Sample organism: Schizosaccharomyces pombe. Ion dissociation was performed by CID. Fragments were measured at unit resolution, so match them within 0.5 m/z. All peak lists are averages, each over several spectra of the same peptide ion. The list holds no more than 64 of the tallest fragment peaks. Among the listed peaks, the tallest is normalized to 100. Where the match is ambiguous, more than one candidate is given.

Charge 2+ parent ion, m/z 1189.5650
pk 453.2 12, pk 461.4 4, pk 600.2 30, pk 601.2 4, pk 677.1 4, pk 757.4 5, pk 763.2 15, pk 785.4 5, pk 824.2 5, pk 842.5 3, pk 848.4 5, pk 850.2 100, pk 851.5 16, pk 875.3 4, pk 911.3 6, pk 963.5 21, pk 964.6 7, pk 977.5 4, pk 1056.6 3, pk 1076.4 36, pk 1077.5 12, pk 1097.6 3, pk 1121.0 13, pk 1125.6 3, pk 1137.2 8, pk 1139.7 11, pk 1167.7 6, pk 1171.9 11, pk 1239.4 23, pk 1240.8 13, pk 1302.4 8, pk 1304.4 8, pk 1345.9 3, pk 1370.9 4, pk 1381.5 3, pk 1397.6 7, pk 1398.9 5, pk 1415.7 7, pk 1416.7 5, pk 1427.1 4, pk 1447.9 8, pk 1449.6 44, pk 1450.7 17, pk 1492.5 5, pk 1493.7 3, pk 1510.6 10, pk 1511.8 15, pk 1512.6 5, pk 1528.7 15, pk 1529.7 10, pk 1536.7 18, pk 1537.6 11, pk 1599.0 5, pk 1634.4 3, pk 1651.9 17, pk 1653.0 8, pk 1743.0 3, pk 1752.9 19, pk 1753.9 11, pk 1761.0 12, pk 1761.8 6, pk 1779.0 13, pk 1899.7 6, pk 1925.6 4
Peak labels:
850.2,y6
1449.6,y11
1076.4,y8
600.2,y4
1239.4,y9
963.5,y7
1752.9,y14
1536.7,y12
1450.7,y11 M+1
1651.9,y13
1528.7,b13
763.2,y5
1779.0,b15
1077.5,y8 M+1
453.2,y3
1139.7,b10
1537.6,y12 M+1
1753.9,y14 M+1
1510.6,b13-H2O
1529.7,b13 M+1
1653.0,y13 M+1
1302.4,b11
1415.7,b12
964.6,y7 M+1
1397.6,b12-H2O
1899.7,y15
911.3,b8-H2O
1416.7,b12 M+1
824.2,b7-H2O
677.1,y10^2
601.2,y4 M+1
1056.6,y17-H2O^2
842.5,b7
Sequences that fit:
- FTETFTDSPIYLISYFYDR (99%)
Mods: none
Molecular formula: C114H156N22O34
Calculated mass: 2377.1154 Da
Intensity explained: 73%
Cleavages seen: 13 of 18
Source protein: Guanosine-diphosphatase (gdp1, Q9UT35)
Species: Schizosaccharomyces pombe
Stretches of unproven order: F1-T4, Y17-R19